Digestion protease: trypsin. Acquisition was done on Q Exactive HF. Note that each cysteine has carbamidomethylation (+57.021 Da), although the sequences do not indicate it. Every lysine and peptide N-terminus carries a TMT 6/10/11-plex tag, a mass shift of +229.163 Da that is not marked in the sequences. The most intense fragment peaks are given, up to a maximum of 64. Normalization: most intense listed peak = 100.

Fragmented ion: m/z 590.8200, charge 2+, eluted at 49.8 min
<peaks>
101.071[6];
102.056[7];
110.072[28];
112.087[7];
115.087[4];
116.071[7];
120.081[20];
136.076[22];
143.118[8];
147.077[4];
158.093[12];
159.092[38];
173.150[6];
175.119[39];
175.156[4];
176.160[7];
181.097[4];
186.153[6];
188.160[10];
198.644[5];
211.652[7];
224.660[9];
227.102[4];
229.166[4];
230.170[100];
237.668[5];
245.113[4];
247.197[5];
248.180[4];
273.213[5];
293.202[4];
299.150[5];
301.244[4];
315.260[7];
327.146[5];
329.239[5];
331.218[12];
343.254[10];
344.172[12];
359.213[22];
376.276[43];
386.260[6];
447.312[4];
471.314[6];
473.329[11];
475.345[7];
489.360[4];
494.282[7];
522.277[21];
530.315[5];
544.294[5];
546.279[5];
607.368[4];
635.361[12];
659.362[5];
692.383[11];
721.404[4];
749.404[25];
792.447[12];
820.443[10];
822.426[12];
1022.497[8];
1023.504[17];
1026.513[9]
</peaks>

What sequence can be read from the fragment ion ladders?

The precursor at m/z 590.8200, charge 2+, has a neutral mass of 1179.625 Da.

y series | from C-terminus | start H2O + H+ (19.018):
y1 175.119: +156.101 = R
y 546.279: +371.160 = a stretch that the mass alone does not identify
y 659.362: +113.083 = L/I
y 822.426: +163.064 = Y
From the last y ion to the whole peptide (MH+): 358.21 = E with the terminal +229.16

b ladder as read from the N-terminus, with a proton (1.007) as the base:
b1 359.213: +358.206 = E with the terminal +229.16
b2 522.277: +163.064 = Y
b3 635.361: +113.084 = L/I
b4 692.383: +57.022 = G
b5 749.404: +57.021 = G
b6 820.443: +71.039 = A
From the last b ion to the whole peptide (MH+, less water): 342.18 = possibly R + W

From b 820.443, y 175.119 and the neutral mass: 186.08 = W

The matching peptide is EYLGGAWR; 1179.624 Da is its calculated mass. Note that the steps do not separate L from I.

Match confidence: 99%
Labelled peaks: 230.170 (whole tag), 175.119 (y(1)), 159.092 (imm W), 749.404 (b(5)), 359.213 (b(1)), 136.076 (imm Y), 522.277 (b(2)), 635.361 (b(3)), 158.093 (y(1)-NH3), 344.172 (y(2)-NH3), 331.218 (a(1)), 792.447 (a(6)), 822.426 (y(7)), 692.383 (b(4)), 820.443 (b(6)), 102.056 (imm E), 112.087 (imm R-NH3), 494.282 (a(2)), 546.279 (y(5)), 659.362 (y(6)), 607.368 (a(3)), 721.404 (a(5))